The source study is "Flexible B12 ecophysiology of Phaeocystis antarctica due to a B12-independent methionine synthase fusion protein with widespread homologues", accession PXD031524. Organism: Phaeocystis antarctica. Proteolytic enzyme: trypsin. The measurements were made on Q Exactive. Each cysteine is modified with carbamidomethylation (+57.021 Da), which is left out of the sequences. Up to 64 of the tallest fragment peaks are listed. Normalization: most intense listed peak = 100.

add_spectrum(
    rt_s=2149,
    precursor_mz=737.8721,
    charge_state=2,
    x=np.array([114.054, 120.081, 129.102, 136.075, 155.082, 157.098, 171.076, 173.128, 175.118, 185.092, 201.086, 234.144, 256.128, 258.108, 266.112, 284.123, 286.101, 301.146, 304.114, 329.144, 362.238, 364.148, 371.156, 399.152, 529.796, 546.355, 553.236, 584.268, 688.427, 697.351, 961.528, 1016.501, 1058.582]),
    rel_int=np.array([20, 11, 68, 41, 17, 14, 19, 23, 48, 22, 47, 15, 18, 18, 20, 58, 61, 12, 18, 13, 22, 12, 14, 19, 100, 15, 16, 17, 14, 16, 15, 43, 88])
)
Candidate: (+42.01)-ASTDPSADAAALKSK
Match probability: 99%
Modifications: acetylation on the N-terminus
Mass error: -1.0 ppm
Cleavages seen: 8 of 14
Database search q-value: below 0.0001
Source protein: Small ribosomal subunit protein uS10 domain-containing protein (PANT1444_LOCUS21160, A0A7S0I5H7)
Organism: Phaeocystis antarctica
Precursor neutral mass: 1473.730 Da
Labelled peaks: 529.796 (y11^2), 1058.582 (y11), 129.102 (y1-18), 286.101 (int(STD-18)), 284.123 (b3-18), 201.086 (b2), 185.092 (int(PS)), 362.238 (y3), 114.054 (b1), 399.152 (b4-18), 304.114 (int(STD)), 258.108 (int(ADA)), 256.128 (int(PSA)), 234.144 (y2), 546.355 (y5), 961.528 (y10), 688.427 (y7), 371.156 (int(DPSA)), 157.098 (int(PS-28)), 329.144 (int(ADAA))